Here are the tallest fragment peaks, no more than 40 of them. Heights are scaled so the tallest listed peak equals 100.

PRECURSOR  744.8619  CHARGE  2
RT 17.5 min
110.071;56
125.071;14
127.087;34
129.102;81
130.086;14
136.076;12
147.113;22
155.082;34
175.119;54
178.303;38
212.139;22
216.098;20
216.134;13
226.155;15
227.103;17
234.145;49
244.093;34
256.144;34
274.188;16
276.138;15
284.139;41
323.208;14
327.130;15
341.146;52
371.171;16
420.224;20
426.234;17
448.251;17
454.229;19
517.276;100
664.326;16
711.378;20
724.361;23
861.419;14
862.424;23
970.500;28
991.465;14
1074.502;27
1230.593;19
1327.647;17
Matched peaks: 147.11 y1 +K, 234.15 y2 +S, 420.22 y3 +W, 517.28 y4 +P, 970.50 y8, 244.09 b2 +NE, 129.10 y1-H2O, 130.09 y1-NH3, 216.13 y2-H2O, 327.13 b3-CH4SO, 216.10 a2, 341.15 int PEN, 371.17 int PWS, 454.23 int PENI
Candidates, best first:
* NEM[Oxidation]KPENIPWSK 99%
Modified residues: oxidation on M3 | Chemical formula: C65H101N17O21S | Calculated monoisotopic mass: 1487.7079 Da | Precursor mass error: +0.9 ppm | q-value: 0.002 | Observed mass: 1487.709 Da | Cleavage: one end was not made by the enzyme | Order not fixed by the main ion series: N1-E2, M3-K4, P5-I8

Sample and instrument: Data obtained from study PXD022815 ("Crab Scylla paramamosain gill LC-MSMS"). This one is from Scylla paramamosain. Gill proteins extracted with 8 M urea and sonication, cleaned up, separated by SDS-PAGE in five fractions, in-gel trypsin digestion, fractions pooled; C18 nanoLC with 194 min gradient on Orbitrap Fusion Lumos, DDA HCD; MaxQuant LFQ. Cleavage enzyme: trypsin. Instrument and fragmentation method: Orbitrap Fusion Lumos, HCD.